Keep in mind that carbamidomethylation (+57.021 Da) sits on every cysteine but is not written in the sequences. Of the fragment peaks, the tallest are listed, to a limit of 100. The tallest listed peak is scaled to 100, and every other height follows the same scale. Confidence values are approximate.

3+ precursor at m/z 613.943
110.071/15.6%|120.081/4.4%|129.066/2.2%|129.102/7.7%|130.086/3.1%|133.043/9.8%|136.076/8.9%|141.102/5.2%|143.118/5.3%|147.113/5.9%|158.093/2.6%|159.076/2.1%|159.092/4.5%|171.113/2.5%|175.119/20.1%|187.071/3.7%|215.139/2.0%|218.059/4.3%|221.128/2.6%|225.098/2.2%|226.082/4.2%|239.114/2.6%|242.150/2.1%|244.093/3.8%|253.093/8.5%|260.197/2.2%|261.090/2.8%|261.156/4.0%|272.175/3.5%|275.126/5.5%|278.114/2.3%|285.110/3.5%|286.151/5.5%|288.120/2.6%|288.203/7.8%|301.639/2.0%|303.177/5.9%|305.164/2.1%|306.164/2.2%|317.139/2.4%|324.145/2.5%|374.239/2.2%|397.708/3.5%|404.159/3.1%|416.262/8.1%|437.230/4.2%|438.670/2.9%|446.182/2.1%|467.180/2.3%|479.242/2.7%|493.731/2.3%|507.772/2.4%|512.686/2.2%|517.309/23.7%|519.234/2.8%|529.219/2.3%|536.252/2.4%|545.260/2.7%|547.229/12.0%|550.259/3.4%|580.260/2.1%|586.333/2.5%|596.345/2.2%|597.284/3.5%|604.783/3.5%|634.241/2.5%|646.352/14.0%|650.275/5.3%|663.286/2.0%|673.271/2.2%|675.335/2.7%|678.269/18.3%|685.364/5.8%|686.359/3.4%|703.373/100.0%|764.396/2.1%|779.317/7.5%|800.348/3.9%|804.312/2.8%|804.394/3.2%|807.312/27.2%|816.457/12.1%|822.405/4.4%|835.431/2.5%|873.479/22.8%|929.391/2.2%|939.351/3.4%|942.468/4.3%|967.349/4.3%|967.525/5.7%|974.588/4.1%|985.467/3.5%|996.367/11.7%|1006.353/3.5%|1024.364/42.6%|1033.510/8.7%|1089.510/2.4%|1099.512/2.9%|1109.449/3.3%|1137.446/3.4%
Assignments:
- y1 +R, 175.119
- y2 +Q, 303.177
- y3 +L, 416.262
- y4 +T, 517.309
- y5 +E, 646.352
- y6 +G, 703.373
- y7 +L, 816.457
- y8 +G, 873.479
- y9 +C, 1033.510
- b2 +CR, 317.139
- b3 +E, 446.182
- b4 +T, 547.229
- b5 +M, 678.269
- b6 +E, 807.312
- b6++, 404.159
- b7 +C, 967.349
- b8 +G, 1024.364
- b8++, 512.686
- b9 +L, 1137.446
- y1-NH3, 158.093
- y2-NH3, 286.151
- y6-H2O, 685.364
- b4-H2O, 529.219
- b8-H2O, 1006.353
- a1, 133.043
- a4, 519.234
- a5, 650.275
- a6, 779.317
- a7, 939.351
- a8, 996.367
- a9, 1109.449
- internal GL-CO, 143.118
- internal GE-CO, 159.076
- internal GL, 171.113
- internal GE, 187.071
- internal TL, 215.139
- internal CG, 218.059
- internal LQ, 242.150
- internal ME, 261.090
- internal GET, 288.120
Peptide matches:
* CRETMECGLGETLQR: 0.99
Modifications: only the fixed ones
Elemental formula: C71H122N24O27S3
Calculated mass: 1838.8073 Da
Source protein: Biogenesis of lysosome-related organelles complex 1 subunit 5 (Bloc1s5, Q8R015)
Location: 92-106
Precursor neutral mass: 1838.807 Da
Order not shown by the fragments: C1-R2

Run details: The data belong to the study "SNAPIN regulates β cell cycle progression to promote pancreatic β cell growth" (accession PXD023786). In terms of species, the sample is from Mus musculus. Sample conditions: strain: Min6; material: pancreatic beta cell line cells; treatment: anti-Flag pull-down; extract: Flag immunoprecipitation eluate. Proteolysis was carried out with trypsin. Fragmentation by HCD; spectra measured on Orbitrap Fusion Lumos.